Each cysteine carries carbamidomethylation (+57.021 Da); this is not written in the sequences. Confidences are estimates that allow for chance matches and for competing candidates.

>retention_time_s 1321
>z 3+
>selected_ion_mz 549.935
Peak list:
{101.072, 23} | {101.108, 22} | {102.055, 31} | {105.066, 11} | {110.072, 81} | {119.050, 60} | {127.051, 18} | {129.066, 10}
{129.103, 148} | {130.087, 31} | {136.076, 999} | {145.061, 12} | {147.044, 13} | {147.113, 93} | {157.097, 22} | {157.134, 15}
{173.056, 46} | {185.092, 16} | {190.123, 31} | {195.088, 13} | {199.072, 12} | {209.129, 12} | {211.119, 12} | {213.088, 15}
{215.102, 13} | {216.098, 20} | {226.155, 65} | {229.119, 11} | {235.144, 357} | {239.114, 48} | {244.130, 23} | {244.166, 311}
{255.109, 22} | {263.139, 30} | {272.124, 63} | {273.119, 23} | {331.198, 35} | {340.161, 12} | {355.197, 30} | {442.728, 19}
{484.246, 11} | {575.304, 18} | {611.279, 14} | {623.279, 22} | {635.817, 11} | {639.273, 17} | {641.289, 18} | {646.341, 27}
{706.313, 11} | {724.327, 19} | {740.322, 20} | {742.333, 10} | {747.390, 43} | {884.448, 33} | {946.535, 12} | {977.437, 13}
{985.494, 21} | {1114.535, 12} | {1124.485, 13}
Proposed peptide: YVDGVETHTATTEPK, secure
Mods: none; Molecular formula: C71H110N18O27; Backbone bonds with an ion: 10 of 14; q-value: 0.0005; Measured neutral mass: 1646.783 Da; Order not shown by the fragments: Y1-V2, G4-V5, T11-E13
Peak assignments: 101.108 = imm(K), 102.055 = imm(E), 110.072 = imm(H), 129.103 = y(1)-H2O, 130.087 = y(1)-NH3, 136.076 = imm(Y), 145.061 = internal DG-CO, 147.113 = y(1), 157.097 = internal GV, 173.056 = internal DG, 211.119 = internal TH-CO, 215.102 = internal VD, 226.155 = y(2)-H2O, 229.119 = y(4)-NH3(2+), 235.144 = a(2), 239.114 = internal TH, 244.166 = y(2), 263.139 = b(2), 272.124 = internal VDG, 340.161 = internal THT, 355.197 = y(3)-H2O, 442.728 = y(8)(2+), 484.246 = y(9)-H2O(2+), 575.304 = y(5), 635.817 = y(12)(2+), 646.341 = y(6), 742.333 = b(14)-H2O(2+), 747.390 = y(7), 884.448 = y(8), 985.494 = y(9), 1114.535 = y(10)

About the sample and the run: The sample was prepared from Equus caballus. The sample: material: synovial fluid; extract: native (no depletion). Enzyme: trypsin. Instrument = Q Exactive.